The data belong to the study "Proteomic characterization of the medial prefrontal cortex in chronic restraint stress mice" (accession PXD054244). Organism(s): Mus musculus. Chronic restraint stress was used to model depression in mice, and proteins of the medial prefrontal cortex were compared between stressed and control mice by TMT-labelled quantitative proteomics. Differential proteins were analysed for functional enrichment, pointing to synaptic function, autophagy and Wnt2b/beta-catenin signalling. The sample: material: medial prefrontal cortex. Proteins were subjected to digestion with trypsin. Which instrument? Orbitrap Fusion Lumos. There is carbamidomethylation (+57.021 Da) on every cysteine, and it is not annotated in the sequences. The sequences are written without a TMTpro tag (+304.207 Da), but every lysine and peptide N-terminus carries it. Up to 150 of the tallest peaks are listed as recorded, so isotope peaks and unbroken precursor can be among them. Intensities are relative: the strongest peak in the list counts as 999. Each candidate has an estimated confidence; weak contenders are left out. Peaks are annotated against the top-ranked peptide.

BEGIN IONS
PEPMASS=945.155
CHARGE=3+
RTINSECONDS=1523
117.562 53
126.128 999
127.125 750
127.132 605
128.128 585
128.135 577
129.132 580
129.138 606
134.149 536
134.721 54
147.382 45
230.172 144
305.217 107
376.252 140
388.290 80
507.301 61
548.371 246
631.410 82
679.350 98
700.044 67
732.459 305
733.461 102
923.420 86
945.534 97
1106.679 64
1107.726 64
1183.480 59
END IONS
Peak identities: 548.371 y2 +PK, 732.459 y4 +PS, 631.410 y6²⁺ +PK, 376.252 b1 +A, 507.301 b2 +M, 679.350 b4 +GD, 923.420 b6 +ED, 305.217 intact tag, 126.128 reporter, 127.125 reporter, 127.132 reporter, 128.128 reporter, 128.135 reporter, 129.132 reporter, 129.138 reporter, 134.149 reporter, 733.461 y4+i
Candidate: AMGDEDSGDSDTSPKPSPK - 90%
Formula: C100[13C]21H196N24[15N]6O44S; Calculated mass: 2832.4269 Da; Intensity explained: 90%; Cleavages seen: 7 of 18; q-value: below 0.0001; Protein's organism: Mus musculus; Residues whose order the peaks leave open: G3-D4, E5-D6, S7-S13, P14-K15, P16-S17, P18-K19